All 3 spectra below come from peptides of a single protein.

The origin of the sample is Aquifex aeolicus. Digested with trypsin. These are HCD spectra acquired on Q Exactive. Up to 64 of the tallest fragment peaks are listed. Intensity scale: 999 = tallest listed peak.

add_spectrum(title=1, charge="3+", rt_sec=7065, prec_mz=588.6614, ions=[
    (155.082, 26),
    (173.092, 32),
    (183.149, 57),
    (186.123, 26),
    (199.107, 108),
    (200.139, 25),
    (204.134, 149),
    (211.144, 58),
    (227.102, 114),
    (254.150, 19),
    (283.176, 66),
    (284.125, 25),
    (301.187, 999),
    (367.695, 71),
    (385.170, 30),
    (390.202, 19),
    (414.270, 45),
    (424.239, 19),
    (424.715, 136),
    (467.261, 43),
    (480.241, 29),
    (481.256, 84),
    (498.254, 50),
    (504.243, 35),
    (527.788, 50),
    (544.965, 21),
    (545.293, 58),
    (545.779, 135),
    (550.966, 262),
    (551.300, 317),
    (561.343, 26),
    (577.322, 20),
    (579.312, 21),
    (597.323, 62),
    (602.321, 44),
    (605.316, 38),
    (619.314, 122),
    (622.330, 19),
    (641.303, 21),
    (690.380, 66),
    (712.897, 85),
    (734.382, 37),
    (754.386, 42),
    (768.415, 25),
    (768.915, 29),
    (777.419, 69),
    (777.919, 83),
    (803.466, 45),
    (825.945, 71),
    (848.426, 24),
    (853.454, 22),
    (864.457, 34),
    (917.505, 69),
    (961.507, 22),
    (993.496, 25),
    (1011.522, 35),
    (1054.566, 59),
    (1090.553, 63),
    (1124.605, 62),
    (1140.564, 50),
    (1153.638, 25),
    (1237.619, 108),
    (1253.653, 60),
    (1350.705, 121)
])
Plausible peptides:
  IPEGTIVHNIEFIPGK, probability 0.99
Interpreted peaks:
301.19 y3
551.30 y15^3 M+1
550.97 y15^3
204.13 y2
1350.71 b12
227.10 PE internal
199.11 PE-28 internal
712.90 y13^2
481.26 b9^2
777.92 y14^2 M+1
825.95 y15^2
917.51 y8
777.42 y14^2
283.18 y3-18
690.38 y6
597.32 PEGTIV internal
1054.57 y9
211.14 b2
183.15 a2
527.79 y9^2
498.25 b5
414.27 y4
803.47 y7
602.32 b11^2
504.24 NIEF internal
385.17 PEGT internal
768.92 y14-18^2 M+1
480.24 b5-18
186.12 y2-18
561.34 y5
155.08 PG internal
768.42 y14-18^2
284.13 PEG internal
1153.64 y10
961.51 b9
577.32 y10^2
424.24 b8^2
390.20 IEF internal

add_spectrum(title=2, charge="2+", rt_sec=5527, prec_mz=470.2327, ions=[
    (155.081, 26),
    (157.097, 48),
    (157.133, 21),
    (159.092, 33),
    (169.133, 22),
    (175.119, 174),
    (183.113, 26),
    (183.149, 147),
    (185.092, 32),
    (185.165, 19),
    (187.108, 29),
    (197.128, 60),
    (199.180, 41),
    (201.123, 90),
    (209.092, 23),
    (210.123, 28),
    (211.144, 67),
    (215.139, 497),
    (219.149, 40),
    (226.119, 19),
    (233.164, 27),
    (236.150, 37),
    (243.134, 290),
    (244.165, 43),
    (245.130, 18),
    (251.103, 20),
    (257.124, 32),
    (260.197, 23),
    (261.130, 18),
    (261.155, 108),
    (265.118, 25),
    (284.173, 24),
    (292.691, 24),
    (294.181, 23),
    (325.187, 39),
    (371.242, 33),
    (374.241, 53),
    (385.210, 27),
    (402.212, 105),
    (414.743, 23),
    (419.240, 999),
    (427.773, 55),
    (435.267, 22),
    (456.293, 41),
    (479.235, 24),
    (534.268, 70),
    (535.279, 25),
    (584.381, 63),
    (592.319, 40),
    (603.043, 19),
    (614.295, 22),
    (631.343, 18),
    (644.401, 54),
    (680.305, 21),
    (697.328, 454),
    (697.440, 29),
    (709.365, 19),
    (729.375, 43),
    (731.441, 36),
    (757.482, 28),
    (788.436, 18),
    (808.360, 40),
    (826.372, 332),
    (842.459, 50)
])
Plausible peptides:
  IEYDPFR, probability 0.99
Interpreted peaks:
419.24 y3
215.14 a2
697.33 y5
826.37 y6
243.13 b2
175.12 y1
402.21 y3-17
534.27 y4
808.36 y6-18
680.31 y5-17
245.13 PF internal

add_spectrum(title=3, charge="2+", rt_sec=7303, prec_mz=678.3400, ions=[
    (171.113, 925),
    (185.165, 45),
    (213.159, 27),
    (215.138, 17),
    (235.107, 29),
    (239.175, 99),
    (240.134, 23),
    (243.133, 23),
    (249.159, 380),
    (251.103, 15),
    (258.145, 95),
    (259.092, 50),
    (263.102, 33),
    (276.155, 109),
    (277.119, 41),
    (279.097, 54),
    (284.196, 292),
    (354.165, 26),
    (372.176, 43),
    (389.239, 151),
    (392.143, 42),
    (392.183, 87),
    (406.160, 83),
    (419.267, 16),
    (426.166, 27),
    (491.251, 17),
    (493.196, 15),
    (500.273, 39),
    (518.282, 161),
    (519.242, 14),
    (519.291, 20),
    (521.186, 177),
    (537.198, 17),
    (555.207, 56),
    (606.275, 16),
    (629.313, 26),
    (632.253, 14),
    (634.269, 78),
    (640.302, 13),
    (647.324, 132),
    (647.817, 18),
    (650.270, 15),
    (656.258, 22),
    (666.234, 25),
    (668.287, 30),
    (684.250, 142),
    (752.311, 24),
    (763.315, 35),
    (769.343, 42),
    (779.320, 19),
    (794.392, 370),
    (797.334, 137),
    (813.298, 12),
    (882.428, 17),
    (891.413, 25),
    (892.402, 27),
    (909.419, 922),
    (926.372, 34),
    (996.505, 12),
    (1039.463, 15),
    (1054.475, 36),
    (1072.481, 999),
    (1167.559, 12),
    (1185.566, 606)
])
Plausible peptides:
  AVLYDFEEIEK, probability 0.99
Interpreted peaks:
1072.48 y8
171.11 b2
909.42 y7
1185.57 y9
794.39 y6
284.20 b3
521.19 DFEE internal
518.28 y4
389.24 y3
647.32 y5
276.16 y2
258.15 y2-18
392.18 LYD internal
406.16 FEE internal
555.21 YDFE internal
279.10 YD internal
259.09 EE internal
185.17 VL-28 internal
372.18 EEI internal
392.14 DFE internal
277.12 FE internal
500.27 y4-18
1054.48 y8-18
263.10 DF internal
235.11 DF-28 internal
426.17 YDF internal
213.16 VL internal
354.17 EEI-18 internal
629.31 y5-18
891.41 y7-18
243.13 EI internal
491.25 VLYD internal
215.14 EI-28 internal
251.10 YD-28 internal
519.24 FEEI internal
1167.56 y9-18

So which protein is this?
Large ribosomal subunit protein uL2 (rplB, O66434).

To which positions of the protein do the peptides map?
AVLYDFEEIEK (16-26), IEYDPFR (97-103), IPEGTIVHNIEFIPGK (160-175).

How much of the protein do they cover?
They account for 34 of the protein's 304 residues (11%).